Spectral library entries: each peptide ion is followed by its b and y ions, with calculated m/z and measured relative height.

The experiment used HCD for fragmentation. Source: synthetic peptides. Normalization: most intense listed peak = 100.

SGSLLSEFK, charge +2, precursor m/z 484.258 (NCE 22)
145.061 36 b2
147.113 28 y1
232.093 33 b3
294.181 12 y2
345.177 14 b4
412.232 21 y7(2+)
440.742 9 y8(2+)
458.261 28 b5
510.256 84 y4
623.340 100 y5
736.424 43 y6
823.456 41 y7

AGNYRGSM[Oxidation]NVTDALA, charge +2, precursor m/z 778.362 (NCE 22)
203.139 6 y2
274.176 2 y3
389.203 1 y4
484.206 1 b9(2+)
490.251 4 y5
533.740 6 b10(2+)
562.273 2 b5
584.264 4 b11(2+)
589.319 1 y6
641.778 34 b12(2+)
677.296 100 b13(2+)
706.327 1 b7
733.838 46 b14(2+)
853.362 1 b8
967.405 1 b9
1066.474 10 b10
1167.521 3 b11
1282.548 3 b12
1353.585 7 b13

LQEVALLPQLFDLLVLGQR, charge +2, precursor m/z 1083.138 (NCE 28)
175.119 2 y1
242.150 7 b2
360.199 5 y3
371.193 9 b3
470.261 5 b4
473.283 6 y4
541.298 10 b5
572.352 4 y5
654.382 31 b6
699.909 3 y12(2+)
767.466 19 b7
798.520 3 y7
913.547 4 y8
1060.615 6 y9
1173.699 2 y10
1301.758 1 y11
1398.810 100 y12
1511.894 11 y13
1624.979 3 y14
1696.016 3 y15

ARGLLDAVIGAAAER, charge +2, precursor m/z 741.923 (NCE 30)
175.119 52 y1
228.146 21 b2
285.167 3 b3
304.162 3 y2
349.203 1 b7(2+)
375.199 3 y3
398.251 3 b4
398.737 3 b8(2+)
446.236 5 y4
455.279 3 b9(2+)
483.790 10 b10(2+)
511.335 6 b5
517.273 3 y5
519.309 6 b11(2+)
554.827 4 b12(2+)
574.294 17 y6
590.346 1 b13(2+)
626.362 100 b6
687.378 15 y7
697.399 6 b7
706.404 4 y14(2+)
786.447 10 y8
796.468 11 b8
857.484 78 y9
909.552 7 b9
966.573 3 b10
972.511 15 y10
1037.610 5 b11
1085.595 8 y11
1108.647 5 b12
1179.684 4 b13
1198.679 2 y12
1255.700 19 y13
1308.727 16 b14

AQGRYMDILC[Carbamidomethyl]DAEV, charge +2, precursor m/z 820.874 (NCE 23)
118.086 2 y1
200.103 10 b2
247.129 15 y2
257.124 2 b3
318.166 7 y3
413.226 6 b4
433.193 9 y4
468.224 6 b8(2+)
524.766 11 b9(2+)
576.289 7 b5
593.224 25 y5
604.781 10 b10(2+)
662.295 68 b11(2+)
697.813 52 b12(2+)
706.308 22 y6
707.329 25 b6
762.334 60 b13(2+)
785.355 2 y13(2+)
819.392 3 y7
822.356 31 b7
935.440 74 b8
1048.524 100 b9
1208.555 30 b10
1323.582 24 b11
1394.619 36 b12
1441.645 7 y12
1523.662 4 b13

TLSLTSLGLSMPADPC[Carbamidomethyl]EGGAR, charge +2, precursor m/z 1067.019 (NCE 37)
175.119 5 y1
215.139 11 b2
302.171 8 b3
303.178 2 y3
360.199 11 y4
415.255 2 b4
489.242 2 y5
746.325 100 y7
861.352 2 y8
1029.442 16 y10
1160.482 3 y11
1247.514 6 y12
1417.620 6 y14

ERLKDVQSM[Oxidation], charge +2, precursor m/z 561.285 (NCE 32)
166.053 61 y1
253.085 100 y2
286.151 8 b2
321.682 1 b5(2+)
371.216 4 b6(2+)
381.144 9 y3
399.235 5 b3
435.246 9 b7(2+)
478.762 16 b8(2+)
480.212 5 y4
496.763 9 y8(2+)
527.330 21 b4
595.239 2 y5
642.357 77 b5
741.425 38 b6
836.418 3 y7
869.484 89 b7
956.516 18 b8

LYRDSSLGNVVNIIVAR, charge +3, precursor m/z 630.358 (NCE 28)
175.119 6 y1
246.156 5 y2
277.155 1 b2
286.200 1 y5(2+)
343.221 1 y6(2+)
345.224 16 y3
392.756 2 y7(2+)
418.219 1 b7(2+)
433.256 1 b3
446.730 2 b8(2+)
458.309 42 y4
503.751 22 b9(2+)
548.283 2 b4
553.285 33 b10(2+)
571.393 22 y5
602.820 3 b11(2+)
635.315 2 b5
659.841 5 b12(2+)
685.436 100 y6
716.383 8 b13(2+)
722.347 7 b6
784.504 70 y7
806.960 1 y15(2+)
835.431 11 b7
883.572 6 y8
892.452 16 b8
997.615 3 y9
1006.495 50 b9
1054.637 3 y10
1105.564 23 b10
1204.632 6 b11
1318.675 3 b12

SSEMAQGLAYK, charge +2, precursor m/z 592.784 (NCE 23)
147.113 37 y1
175.071 43 b2
304.114 61 b3
310.176 35 y2
381.213 37 y3
435.154 19 b4
441.231 7 y8(2+)
505.752 22 y9(2+)
506.192 15 b5
549.268 23 y10(2+)
551.319 56 y5
634.250 12 b6
679.377 61 y6
750.414 100 y7
881.455 57 y8
1010.498 38 y9

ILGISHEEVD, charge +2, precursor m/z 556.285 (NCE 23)
134.045 12 y1
227.175 43 b2
233.113 10 y2
284.197 6 b3
362.156 1 y3
397.281 2 b4
440.232 8 b8(2+)
443.201 6 y8(2+)
484.313 1 b5
489.766 24 b9(2+)
491.198 1 y4
499.743 8 y9(2+)
621.372 2 b6
628.257 2 y5
715.289 9 y6
750.414 1 b7
828.373 4 y7
879.457 22 b8
885.395 100 y8
978.525 16 b9
998.479 18 y9